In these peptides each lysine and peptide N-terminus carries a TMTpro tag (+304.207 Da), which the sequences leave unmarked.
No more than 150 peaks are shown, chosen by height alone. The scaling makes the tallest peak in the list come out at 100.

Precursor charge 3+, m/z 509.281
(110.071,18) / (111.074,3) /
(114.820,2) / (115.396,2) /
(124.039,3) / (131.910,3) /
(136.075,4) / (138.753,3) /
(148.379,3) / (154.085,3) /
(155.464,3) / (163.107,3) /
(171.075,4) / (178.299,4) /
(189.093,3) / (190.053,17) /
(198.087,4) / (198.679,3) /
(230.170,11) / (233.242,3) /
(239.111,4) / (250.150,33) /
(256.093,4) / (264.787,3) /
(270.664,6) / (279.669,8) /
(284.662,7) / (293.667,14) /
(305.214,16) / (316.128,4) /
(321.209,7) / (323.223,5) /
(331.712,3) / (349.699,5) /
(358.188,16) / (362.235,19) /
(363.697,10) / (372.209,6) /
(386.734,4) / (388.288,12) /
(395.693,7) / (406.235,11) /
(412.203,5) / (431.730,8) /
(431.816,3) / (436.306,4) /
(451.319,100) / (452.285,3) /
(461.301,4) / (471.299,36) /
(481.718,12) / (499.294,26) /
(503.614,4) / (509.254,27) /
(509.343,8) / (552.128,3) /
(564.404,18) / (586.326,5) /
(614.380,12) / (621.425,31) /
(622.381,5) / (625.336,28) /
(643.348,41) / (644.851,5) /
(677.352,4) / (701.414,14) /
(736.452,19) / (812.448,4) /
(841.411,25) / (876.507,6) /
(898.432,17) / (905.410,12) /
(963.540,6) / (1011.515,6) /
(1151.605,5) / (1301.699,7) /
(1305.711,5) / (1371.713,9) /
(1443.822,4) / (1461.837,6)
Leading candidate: GHSGM(+15.99)DGLK (99%)
PTMs: oxidation on M5 | Chemical formula: C52[13C]14H110N14[15N]4O20S | From protein: Collagen alpha-2(I) chain (Col1a2, Q01149) | Position in protein: 187-195 | Species: Mus musculus | Observed mass: 1524.821 Da | Stretches of unproven order: none
Assignments: 110.07 [imm H], 111.07 [imm H M+1], 250.15 [b2 2+], 284.66 [b3-H2O 2+], 293.67 [b3 2+], 305.21 [cleaved tag], 362.24 [b1], 395.69 [b5 2+], 451.32 [y1], 471.30 [a2], 481.72 [b7 2+], 499.29 [b2], 564.40 [y2], 586.33 [b3], 621.43 [y3], 625.34 [b4-H2O], 643.35 [b4], 736.45 [y4], 841.41 [b6-CH4SO], 876.51 [y6-CH4SO], 898.43 [b7-CH4SO], 905.41 [b6], 963.54 [y7-CH4SO], 1011.52 [b8-CH4SO]

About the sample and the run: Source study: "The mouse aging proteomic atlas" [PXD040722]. Sample species: Mus musculus. Experimental condition: strain: C57BL/6J; genotype: wild type; mixed in run: ages 6, 15, 24 and 30 months. Enzyme: trypsin. The experiment used Orbitrap Fusion Lumos as its mass spectrometer.